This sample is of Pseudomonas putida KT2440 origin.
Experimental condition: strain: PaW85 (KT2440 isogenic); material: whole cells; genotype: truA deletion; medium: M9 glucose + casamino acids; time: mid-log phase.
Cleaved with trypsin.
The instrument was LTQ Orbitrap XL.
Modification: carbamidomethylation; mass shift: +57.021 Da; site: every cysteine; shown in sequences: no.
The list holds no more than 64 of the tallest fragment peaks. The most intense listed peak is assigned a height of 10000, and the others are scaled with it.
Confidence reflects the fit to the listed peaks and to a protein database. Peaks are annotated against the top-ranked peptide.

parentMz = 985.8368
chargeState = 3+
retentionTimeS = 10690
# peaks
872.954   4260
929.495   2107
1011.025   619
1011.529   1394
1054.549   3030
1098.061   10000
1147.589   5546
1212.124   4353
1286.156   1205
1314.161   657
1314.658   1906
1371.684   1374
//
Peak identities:
  872.954 y16++
  929.495 y17++
  1011.025 y18++
  1054.549 y19++
  1098.061 y20++
  1147.589 y21++
  1212.124 y22++
  1314.161 y24++
  1011.529 y18++ isotope
  1314.658 y24++ isotope
Top candidate: LTNGFEVSSYIGGEGHNLQEHSVVLIR [good, 90%]
Modified residues: none; Elemental formula: C130H203N37O42; Theoretical neutral mass: 2954.4886 Da; Backbone bonds with an ion: 8 of 26; Protein's organism: Pseudomonas putida; Observed mass: 2954.489 Da